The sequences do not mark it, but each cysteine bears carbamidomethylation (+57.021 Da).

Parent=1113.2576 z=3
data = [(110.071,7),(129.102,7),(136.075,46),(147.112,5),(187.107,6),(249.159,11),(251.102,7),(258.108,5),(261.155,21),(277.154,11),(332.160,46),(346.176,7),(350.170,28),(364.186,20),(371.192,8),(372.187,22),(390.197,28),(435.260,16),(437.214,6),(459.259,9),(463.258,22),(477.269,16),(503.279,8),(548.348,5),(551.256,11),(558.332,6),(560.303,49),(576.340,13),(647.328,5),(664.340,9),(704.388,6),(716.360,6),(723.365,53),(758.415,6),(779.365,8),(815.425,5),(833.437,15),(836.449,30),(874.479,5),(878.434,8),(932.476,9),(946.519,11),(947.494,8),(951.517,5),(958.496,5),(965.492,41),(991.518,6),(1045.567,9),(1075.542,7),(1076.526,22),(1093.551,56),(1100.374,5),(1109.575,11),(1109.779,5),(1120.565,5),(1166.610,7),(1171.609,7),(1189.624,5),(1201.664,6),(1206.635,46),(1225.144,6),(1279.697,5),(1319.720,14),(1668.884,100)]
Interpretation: (ac)-FCVKPLKQKQVVDGVSYLLQEIYGIENK [0.90]
Molecular formula: C153H245N37O44S
Calculated mass: 3336.7792 Da
Precursor error: -8.4 ppm
Cleavages seen: 12 of 27
Protein: E3 ubiquitin ligase RNF157 (RNF157, Q96PX1)
Protein's organism: Homo sapiens
Residues whose order the peaks leave open: F1-G14, V15-Y17
Peak annotations:
1668.884 y14
1093.551 y9
723.365 y6
560.303 y5
136.075 imm(Y)
332.160 internal-VSY-H2O
1206.635 y10
965.492 y8
836.449 y7
390.197 y3
350.170 internal-VSY
463.258 internal-VSYL
372.187 y3-H2O
1076.526 y9-NH3
261.155 y2
364.186 internal-SYL
477.269 internal-SYLL
1319.720 y11
277.154 internal-YL
249.159 internal-YL-CO
371.192 internal-LQE
503.279 y4
346.176 internal-SYL-H2O
251.102 internal-SY
129.102 y1-H2O
1075.542 y9-H2O
187.107 internal-VS
258.108 internal-QE
147.112 y1

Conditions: The biological material was derived from Homo sapiens. Fragmentation mode: HCD.